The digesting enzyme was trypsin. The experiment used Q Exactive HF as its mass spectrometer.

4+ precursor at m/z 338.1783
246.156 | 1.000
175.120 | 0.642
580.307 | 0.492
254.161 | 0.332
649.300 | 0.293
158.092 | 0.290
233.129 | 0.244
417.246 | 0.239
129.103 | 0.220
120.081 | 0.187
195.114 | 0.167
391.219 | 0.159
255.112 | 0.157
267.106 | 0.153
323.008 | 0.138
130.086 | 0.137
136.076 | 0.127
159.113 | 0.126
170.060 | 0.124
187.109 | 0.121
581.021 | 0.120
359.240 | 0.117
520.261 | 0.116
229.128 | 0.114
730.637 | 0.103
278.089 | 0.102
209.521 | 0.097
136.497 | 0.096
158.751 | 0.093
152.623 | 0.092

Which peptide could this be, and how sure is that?
RPHEEVENIAR, very strong

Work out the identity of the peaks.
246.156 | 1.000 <y2>
175.120 | 0.642 <y1>
580.307 | 0.492 <?>
254.161 | 0.332 <b2>
649.300 | 0.293 <b5>
158.092 | 0.290 <y1-17>
233.129 | 0.244 <?>
417.246 | 0.239 <?>
129.103 | 0.220 <?>
120.081 | 0.187 <?>
195.114 | 0.167 <?>
391.219 | 0.159 <b3>
255.112 | 0.157 <?>
267.106 | 0.153 <internal-HE>
323.008 | 0.138 <?>
130.086 | 0.137 <?>
136.076 | 0.127 <?>
159.113 | 0.126 <?>
170.060 | 0.124 <?>
187.109 | 0.121 <b3-18^2>
581.021 | 0.120 <?>
359.240 | 0.117 <y3>
520.261 | 0.116 <b4>
229.128 | 0.114 <y2-17>
730.637 | 0.103 <?>
278.089 | 0.102 <?>
209.521 | 0.097 <?>
136.497 | 0.096 <?>
158.751 | 0.093 <?>
152.623 | 0.092 <?>

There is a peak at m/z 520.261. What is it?
m/z 520.261 is identified as b4, representing the first 4 residues (RPHE), charge 1+.

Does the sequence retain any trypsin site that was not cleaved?
Zero missed sites.

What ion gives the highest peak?
m/z 246.156 represents y2, namely the last 2 residues (AR), charge 1+.

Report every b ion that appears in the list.
b2, b3, b4 and b5.